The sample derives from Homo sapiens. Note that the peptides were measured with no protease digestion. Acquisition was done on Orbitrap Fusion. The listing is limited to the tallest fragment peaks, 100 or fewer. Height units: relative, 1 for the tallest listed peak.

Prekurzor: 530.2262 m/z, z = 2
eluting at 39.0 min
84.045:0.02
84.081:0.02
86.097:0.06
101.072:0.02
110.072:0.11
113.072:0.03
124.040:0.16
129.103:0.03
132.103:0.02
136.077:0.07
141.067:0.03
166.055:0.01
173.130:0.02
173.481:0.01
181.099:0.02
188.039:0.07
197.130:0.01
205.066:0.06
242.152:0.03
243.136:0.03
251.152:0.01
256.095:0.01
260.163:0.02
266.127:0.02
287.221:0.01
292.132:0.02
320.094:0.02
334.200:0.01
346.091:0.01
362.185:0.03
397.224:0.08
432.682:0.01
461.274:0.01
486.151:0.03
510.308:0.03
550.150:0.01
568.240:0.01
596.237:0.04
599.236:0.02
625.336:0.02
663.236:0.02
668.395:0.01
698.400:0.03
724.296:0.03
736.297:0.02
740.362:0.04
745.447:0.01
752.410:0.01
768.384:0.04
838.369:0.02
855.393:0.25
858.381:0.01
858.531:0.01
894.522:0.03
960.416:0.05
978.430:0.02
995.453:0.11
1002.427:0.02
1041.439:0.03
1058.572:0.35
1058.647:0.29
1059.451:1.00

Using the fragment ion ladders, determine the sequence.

The neutral mass of the precursor (m/z 530.2262, 2+) is 1058.438 Da.

y series, C-terminal end first, starting from the mass of water plus a proton (19.018):
y1 132.103: +113.085 = L/I
y2 260.163: +128.060 = Q
y3 397.224: +137.061 = H
y4 510.308: +113.084 = L/I
y5 625.336: +115.028 = D
y6 740.362: +115.026 = D
y7 855.393: +115.031 = D
y8 1002.427: +147.034 = M(+15.99)
Between the last y ion and the whole peptide (MH+): 57.02 = G

b series, read from the N-terminus, beginning at a proton (1.007):
b2 205.066: +204.059 = a gap, perhaps C + T, or G + M(+15.99)
b3 320.094: +115.028 = D
b5 550.150: +230.056 = perhaps D + D
b6 663.236: +113.086 = L/I
Mass difference, last b ion to MH+ minus H2O: 378.20 = an unassigned stretch

Sequence matched: GM[Oxidation]DDDIHQL (theoretical mass 1058.434 Da). Caveat: nothing in these steps tells L from I.

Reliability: secure, 99%
Fragment ions: 84.045 Imm-Q-NH3, 86.097 Imm-L/I, 101.072 Imm-Q, 110.072 Imm-H, 132.103 y1, 141.067 b2-CH4SO, 205.066 b2, 242.152 y2-H2O, 243.136 y2-NH3, 256.095 b3-CH4SO, 260.163 y2, 320.094 b3, 346.091 internal DDD, 397.224 y3, 486.151 b5-CH4SO, 510.308 y4, 550.150 b5, 599.236 b6-CH4SO, 625.336 y5, 663.236 b6, 736.297 b7-CH4SO, 740.362 y6, 838.369 y7-NH3, 855.393 y7, 1002.427 y8, 1059.451 precursor